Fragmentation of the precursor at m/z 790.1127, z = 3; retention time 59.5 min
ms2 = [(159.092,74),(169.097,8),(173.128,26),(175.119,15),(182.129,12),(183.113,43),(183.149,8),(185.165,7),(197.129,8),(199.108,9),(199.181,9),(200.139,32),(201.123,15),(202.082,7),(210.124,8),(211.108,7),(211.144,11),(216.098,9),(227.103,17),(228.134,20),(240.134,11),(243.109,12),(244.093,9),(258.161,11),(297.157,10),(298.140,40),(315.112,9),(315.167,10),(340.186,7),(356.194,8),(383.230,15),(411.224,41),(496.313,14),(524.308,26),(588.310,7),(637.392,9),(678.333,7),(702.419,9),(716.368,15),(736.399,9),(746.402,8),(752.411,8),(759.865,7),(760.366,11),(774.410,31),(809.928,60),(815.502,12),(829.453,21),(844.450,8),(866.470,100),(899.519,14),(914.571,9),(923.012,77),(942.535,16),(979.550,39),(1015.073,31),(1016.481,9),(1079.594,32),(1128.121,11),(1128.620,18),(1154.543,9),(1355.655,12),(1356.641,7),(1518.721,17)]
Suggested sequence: IPEALIIASTAGIETLNRTQTR
ID confidence: high
Chemical formula: C102H178N30O34
Theoretical neutral mass: 2367.3122 Da
Bond coverage: 9 of 21
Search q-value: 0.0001
Protein match: Protein transport protein Sec31A (Sec31, A0A0B4LEZ1)
Residues: 587-608
Residues the ladder does not order: S9-T21
Identified fragments: y16++ (866.470); y17++ (923.012); y15++ (809.928); b4+ (411.224); int. PEA (298.140); y18++ (979.550); int. LN-CO (200.139); y20++ (1079.594); y19++ (1015.073); y14++ (774.410); b5+ (524.308); int. LN (228.134); y21++ M+1 (1128.620); int. PE (227.103); a4+ (383.230); y1+ (175.119); a5+ (496.313); y21++ (1128.121); b2+ (211.144); b6+ (637.392); int. PE-CO (199.108); y21+++ (752.411); a2+ (183.149); b3+ (340.186)

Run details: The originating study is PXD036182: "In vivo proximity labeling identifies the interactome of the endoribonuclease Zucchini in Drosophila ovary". Organism: Drosophila melanogaster. Sample conditions: material: ovary; genotype: transgenic Zucchini-TurboID; treatment: bait: Zucchini-TurboID; extract: streptavidin-enriched biotinylated peptides. The protein sample was treated with trypsin for digestion. Which instrument and fragmentation? Orbitrap Eclipse and HCD.